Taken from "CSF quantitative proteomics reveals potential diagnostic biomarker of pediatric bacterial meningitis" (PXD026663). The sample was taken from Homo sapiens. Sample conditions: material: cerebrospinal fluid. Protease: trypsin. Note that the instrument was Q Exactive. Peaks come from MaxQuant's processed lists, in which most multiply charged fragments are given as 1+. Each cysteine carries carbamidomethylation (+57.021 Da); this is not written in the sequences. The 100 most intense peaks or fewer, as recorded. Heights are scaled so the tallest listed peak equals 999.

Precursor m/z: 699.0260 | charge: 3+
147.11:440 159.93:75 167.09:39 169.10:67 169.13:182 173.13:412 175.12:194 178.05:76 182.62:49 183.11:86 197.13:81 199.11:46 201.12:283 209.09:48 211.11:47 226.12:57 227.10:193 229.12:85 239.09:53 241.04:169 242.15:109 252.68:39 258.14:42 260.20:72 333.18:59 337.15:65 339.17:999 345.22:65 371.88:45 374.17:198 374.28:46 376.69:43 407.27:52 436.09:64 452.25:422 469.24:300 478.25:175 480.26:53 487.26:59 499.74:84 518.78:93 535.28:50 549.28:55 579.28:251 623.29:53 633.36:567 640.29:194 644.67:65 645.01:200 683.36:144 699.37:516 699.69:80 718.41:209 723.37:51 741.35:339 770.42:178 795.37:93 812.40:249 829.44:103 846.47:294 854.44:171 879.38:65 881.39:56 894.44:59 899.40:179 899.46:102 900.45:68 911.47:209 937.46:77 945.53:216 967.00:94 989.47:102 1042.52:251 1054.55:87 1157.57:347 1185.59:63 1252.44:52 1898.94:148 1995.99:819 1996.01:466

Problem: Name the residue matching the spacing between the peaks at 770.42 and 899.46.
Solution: The residue mass of glutamate (E) is 129.04, which matches the gap of 129.04.

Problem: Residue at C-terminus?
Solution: Lysine, i.e. K.

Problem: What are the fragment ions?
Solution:
y1	147.11
a2	169.13
b2	197.13
y2	260.20
internal-PEF	374.17
y3	407.27
b9^2	499.74
b10^2	549.28
y5	633.36
y12^2	723.37
y6	770.42
y7	899.46
y16	1898.94
y17	1995.99

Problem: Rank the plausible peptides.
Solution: {"VPEARPNSM[+15.9949]VVEHPEFLK": "confident"}

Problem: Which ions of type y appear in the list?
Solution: y1, y2, y3, y5, y6, y7, y12, y16 and y17.

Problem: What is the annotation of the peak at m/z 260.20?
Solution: m/z 260.20, ion y2, the last 2 residues (LK), charge 1+.

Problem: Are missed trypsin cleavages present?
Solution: It has none.

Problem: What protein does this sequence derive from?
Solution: Gelsolin (GSN, P06396), residues 44 to 61.